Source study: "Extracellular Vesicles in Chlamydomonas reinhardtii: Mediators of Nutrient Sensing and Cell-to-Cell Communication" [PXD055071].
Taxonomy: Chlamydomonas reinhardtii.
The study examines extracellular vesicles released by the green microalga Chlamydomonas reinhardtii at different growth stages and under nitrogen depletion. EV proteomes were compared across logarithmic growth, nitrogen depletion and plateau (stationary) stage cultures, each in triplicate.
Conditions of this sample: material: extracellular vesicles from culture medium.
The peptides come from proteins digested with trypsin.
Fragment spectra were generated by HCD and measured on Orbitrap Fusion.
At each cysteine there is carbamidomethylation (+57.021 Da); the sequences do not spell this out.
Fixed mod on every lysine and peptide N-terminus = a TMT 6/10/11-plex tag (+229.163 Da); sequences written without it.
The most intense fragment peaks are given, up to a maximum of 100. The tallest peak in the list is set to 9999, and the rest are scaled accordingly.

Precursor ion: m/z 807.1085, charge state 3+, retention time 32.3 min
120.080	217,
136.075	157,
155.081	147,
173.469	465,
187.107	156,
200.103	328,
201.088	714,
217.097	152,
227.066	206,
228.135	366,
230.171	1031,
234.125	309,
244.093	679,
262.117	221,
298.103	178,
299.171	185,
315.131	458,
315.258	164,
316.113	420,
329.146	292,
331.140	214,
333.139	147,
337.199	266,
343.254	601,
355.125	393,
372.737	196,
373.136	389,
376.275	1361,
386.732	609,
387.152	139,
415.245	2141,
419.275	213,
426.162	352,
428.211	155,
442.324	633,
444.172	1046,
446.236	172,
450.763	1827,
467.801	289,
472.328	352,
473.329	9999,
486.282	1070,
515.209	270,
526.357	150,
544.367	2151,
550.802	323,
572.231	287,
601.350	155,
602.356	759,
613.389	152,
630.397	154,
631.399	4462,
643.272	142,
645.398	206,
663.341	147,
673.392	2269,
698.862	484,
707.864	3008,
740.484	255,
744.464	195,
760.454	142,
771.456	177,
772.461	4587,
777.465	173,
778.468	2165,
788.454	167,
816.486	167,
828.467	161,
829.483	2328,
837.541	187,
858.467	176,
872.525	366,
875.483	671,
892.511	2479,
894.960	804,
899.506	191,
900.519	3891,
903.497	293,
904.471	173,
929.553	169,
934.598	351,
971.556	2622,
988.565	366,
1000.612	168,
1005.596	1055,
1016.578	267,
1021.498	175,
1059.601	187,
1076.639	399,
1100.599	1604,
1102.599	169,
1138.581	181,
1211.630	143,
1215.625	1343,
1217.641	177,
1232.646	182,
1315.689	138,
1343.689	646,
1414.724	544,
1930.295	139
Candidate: IVCAVGAAEDQALNFSAPK, 0.99
Theoretical neutral mass: 2418.2983 Da; Mass error: +2.2 ppm; Matched intensity: 74%; Backbone bonds with an ion: 18 of 18; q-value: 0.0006; From protein: NAD(P)-binding domain-containing protein (CHLRE_06g269050v5, A0A2K3DN68); Protein positions: 175-193; Species: Chlamydomonas reinhardtii; Measured neutral mass: 2418.304 Da; Order not fixed by the main ion series: none
Annotation:
mz,ion
120.080,immonium F
200.103,int(QA)
201.088,int(AE)
228.135,int(LN)
230.171,intact tag
234.125,int(NF-CO)
244.093,int(DQ)
262.117,int(NF)
298.103,int(AED-H2O)
299.171,int(ALN)
315.131,int(DQA)
315.258,a1
316.113,int(AED)
329.146,int(GAAE)
343.254,b1
355.125,int(EDQ-H2O)
373.136,int(EDQ)
376.275,y1
387.152,int(AAED)
442.324,b2
444.172,int(AEDQ)
473.329,y2
526.357,y3-H2O
544.367,y3
602.356,b3
613.389,y4-H2O
631.399,y4
645.398,a4
673.392,b4
744.464,a5
760.454,y5-H2O
772.461,b5
778.468,y5
829.483,b6
872.525,a7
875.483,y6-NH3
892.511,y6
900.519,b7
971.556,b8
988.565,y7-NH3
1005.596,y7
1059.601,y8-NH3
1076.639,y8
1100.599,b9
1215.625,b10
1315.689,a11
1343.689,b11
1414.724,b12